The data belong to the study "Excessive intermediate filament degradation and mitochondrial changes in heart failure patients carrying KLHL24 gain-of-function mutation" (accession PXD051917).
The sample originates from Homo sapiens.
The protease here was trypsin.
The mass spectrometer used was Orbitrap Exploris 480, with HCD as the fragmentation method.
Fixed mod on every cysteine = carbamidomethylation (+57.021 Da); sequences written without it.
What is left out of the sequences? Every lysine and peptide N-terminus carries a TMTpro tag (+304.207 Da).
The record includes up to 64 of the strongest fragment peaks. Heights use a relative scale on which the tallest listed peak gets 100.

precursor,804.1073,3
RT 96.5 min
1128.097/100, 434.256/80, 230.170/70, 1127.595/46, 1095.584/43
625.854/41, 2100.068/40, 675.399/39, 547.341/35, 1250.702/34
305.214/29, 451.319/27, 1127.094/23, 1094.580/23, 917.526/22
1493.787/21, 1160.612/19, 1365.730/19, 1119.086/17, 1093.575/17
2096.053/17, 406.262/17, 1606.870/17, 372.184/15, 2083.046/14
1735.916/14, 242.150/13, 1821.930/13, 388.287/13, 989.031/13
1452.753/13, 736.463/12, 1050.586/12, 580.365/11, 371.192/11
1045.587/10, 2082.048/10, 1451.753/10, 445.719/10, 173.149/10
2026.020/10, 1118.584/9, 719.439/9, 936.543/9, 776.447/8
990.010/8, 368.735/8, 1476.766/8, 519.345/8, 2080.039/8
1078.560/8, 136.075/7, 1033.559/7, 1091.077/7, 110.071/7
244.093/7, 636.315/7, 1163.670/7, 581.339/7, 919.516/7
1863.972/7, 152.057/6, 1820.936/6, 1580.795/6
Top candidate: ELQELQDSLNAEREK, 99%
PTMs: only the fixed ones
Elemental formula: C90[13C]14H174N24[15N]4O36
Theoretical neutral mass: 2409.2997 Da
Error: +0.2 ppm
Share of listed intensity explained: 49%
Protein match: Nucleoprotein TPR (TPR, P12270)
Residues: 1234-1248
Organism: Homo sapiens
Observed mass: 2409.300 Da
Residues the ladder does not order: A11-E12
Annotated peaks:
y1	451.319
y2	580.365
y3	736.463
y3²⁺	368.735
y5	936.543
y6	1050.586
y7	1163.670
y8	1250.702
y8²⁺	625.854
y9	1365.730
y10	1493.787
y11	1606.870
y12	1735.916
y13	1863.972
y14²⁺	989.031
b1	434.256
b2	547.341
b3	675.399
b5	917.526
b6	1045.587
b7	1160.612
y3-NH3	719.439
y5-NH3	919.516
y6-NH3	1033.559
y10-NH3	1476.766
a1	406.262
a2	519.345
LQ internal	242.150
QD internal	244.093
LQE internal	371.192
cleaved tag	305.214